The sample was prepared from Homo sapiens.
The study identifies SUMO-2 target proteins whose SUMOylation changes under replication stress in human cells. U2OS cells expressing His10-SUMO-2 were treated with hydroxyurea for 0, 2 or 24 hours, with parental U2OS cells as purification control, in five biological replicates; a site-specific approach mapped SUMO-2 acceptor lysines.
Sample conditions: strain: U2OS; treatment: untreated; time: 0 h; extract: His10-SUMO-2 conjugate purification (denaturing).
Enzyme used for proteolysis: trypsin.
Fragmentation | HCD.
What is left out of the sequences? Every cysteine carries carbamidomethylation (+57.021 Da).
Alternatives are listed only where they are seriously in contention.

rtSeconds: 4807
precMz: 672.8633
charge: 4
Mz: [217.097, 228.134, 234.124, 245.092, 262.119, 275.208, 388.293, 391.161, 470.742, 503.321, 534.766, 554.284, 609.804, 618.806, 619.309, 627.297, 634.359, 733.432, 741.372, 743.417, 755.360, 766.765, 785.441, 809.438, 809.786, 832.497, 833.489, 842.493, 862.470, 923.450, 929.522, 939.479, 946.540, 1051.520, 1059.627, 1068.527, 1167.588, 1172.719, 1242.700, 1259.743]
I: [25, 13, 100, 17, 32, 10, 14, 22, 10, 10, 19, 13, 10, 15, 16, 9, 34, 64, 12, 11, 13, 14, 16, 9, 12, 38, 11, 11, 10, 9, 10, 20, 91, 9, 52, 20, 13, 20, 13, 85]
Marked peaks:
| m/z | ion |
|---|---|
| 275.208 | y2 |
| 388.293 | y3 |
| 503.321 | y4 |
| 634.359 | y5 |
| 733.432 | y6 |
| 832.497 | y7 |
| 946.540 | y8 |
| 1059.627 | y9 |
| 1172.719 | y10 |
| 1259.743 | y11 |
| 809.438 | y23+++ |
| 262.119 | b2 |
| 391.161 | b3 |
| 929.522 | y8-NH3 |
| 1242.700 | y11-NH3 |
| 245.092 | b2-NH3 |
| 234.124 | a2 |
| 228.134 | internal-LN |
Peptide call: NFEALNARGGGNQVSLLNVVMDLKK with an M+1 precursor (medium, 80%)
Measured neutral mass: 2687.424 Da (M+1 peak)